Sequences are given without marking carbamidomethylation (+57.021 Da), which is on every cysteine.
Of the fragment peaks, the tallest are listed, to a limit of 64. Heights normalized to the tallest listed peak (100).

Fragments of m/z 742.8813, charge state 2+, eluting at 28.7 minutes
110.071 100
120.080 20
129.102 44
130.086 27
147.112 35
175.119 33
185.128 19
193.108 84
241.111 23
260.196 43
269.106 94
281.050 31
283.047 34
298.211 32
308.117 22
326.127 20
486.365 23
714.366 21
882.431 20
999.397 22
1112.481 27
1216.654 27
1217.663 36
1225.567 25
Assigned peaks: H immonium 110.07 | y1-18 129.10 | y1-17 130.09 | y1 147.11 | a2 241.11 | y2 260.20 | b2 269.11 | b3-18 308.12 | b3 326.13 | y4 486.37 | b9 999.40 | b10 1112.48 | y11 1216.65 | y11 isotope 1217.66 | b11 1225.57
Likeliest peptide: HMGWTEAADLIIK
Reliability: 99%
Competing matches: -
Chemical formula: C67H105N17O19S | Share of listed intensity explained: 66% | Backbone bonds with an ion: 6 of 12 | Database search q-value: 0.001 | Measured neutral mass: 1483.748 Da

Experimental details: Experimental condition: material: biological traces on historical clothing; extract: SDS-PAGE single band, trypsin digest. enzyme=trypsin. Instrument | Orbitrap Astral.